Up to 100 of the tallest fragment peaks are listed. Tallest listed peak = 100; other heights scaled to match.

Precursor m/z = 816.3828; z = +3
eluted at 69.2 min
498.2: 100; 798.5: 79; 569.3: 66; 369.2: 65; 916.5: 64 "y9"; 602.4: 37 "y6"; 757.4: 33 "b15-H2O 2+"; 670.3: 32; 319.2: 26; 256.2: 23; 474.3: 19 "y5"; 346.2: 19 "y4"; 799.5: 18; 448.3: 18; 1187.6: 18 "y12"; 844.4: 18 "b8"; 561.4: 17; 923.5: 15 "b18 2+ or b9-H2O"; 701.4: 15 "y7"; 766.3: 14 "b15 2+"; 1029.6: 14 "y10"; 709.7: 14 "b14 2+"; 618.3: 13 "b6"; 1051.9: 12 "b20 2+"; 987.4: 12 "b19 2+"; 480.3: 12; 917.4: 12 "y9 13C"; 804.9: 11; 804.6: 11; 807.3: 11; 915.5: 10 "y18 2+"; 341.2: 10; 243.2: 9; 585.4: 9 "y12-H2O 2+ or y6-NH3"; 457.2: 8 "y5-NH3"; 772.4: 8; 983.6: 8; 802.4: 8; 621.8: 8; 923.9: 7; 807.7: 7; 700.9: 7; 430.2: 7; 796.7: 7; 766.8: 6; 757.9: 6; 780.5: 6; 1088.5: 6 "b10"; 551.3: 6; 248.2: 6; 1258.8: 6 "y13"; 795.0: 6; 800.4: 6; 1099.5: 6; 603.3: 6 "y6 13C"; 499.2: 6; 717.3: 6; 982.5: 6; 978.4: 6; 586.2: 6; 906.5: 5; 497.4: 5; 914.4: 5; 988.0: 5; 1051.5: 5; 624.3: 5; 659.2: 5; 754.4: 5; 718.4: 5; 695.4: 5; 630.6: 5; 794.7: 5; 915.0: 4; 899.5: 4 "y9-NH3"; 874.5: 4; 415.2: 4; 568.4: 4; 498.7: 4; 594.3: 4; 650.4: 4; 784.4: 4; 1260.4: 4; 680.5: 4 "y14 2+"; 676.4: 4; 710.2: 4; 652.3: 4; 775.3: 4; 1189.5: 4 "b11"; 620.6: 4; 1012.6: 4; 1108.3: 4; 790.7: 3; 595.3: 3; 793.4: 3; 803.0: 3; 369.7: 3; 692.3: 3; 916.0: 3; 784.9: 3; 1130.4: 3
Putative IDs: {"SGDKDDPEPFTAGTITNVQQGGGR": "confident"}
Modifications: none | Elemental formula: C101H159N31O40 | Precursor mass error: -3.9 ppm | Explained intensity: 32% | Cleavages seen: 11 of 23 | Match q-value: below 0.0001 | From protein: Uncharacterized protein (AB1Y20_020754, A0AB34JY42) | Position in protein: 13-36 | Protein's organism: Prymnesium parvum | Order not shown by the fragments: S1-D6, P7-E8, P9-F10, G13-T14, T16-N17, G21-R24

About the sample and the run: The sample analysed here came from Prymnesium parvum. The sample: strain: 12B1; material: lyophilized cell pellet; extract: tryptic peptides (urea/SDS lysate). Digestion enzyme: trypsin. MS instrument: Orbitrap Fusion | fragmentation: CID. Fragment tolerance: 0.5 m/z.